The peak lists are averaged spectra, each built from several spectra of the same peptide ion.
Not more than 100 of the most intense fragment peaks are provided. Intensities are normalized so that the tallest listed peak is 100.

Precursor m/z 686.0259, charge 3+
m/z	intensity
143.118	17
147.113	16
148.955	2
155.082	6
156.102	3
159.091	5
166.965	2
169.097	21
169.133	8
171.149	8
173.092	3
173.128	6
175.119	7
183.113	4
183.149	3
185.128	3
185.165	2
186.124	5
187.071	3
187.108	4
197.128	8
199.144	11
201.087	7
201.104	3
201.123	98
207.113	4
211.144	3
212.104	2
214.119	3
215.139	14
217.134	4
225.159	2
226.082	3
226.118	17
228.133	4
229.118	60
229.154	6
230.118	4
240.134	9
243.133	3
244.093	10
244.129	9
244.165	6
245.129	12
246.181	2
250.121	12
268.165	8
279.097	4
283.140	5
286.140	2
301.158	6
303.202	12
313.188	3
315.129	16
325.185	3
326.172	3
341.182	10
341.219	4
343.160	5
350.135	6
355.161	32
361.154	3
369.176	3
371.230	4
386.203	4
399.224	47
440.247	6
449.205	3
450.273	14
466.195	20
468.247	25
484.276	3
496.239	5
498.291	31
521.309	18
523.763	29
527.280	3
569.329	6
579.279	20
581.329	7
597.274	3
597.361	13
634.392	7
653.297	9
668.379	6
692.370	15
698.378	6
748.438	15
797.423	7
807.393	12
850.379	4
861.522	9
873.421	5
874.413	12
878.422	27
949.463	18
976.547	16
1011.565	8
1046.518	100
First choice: DIAVVVAENVPAADILSECK
Est. probability: 0.99
Elemental formula: C89H150N22O31S | Explained intensity: 65% | Cleavages seen: 13 of 19 | Protein: Phenylalanine--tRNA ligase beta subunit (pheT, P07395) | Position in protein: 709-728 | Taxon: Escherichia coli | Residues whose order the peaks leave open: D1-I2, A3-V4, A7-V10, S17-E18
Fragment ions: y1 147.113, internal PA 169.097, internal VP-CO 169.133, internal VV-CO 171.149, internal AE-CO 173.092, internal IA 185.128, internal NV-CO 186.124, internal AD 187.071, internal VP 197.128, internal VV 199.144, internal AE 201.087, a2 201.123, internal NV 214.119, internal EN-H2O 226.082, b2 229.118, b2 iso1 230.118, internal PAA 240.134, internal EN 244.093, y2 250.121, internal VPA 268.165, internal AEN 315.129, internal ENV 343.160, internal PAAD 355.161, y3-H2O 361.154, a4 371.230, b4 399.224, y4 466.195, internal PAADI 468.247, b5 498.291, y10^2 523.763, y5 579.279, internal PAADIL 581.329, b6 597.361, y6 692.370, y7 807.393, y8 878.422, y9 949.463, y10 1046.518

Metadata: The sample analysed here came from Escherichia coli. The fragmentation method was HCD.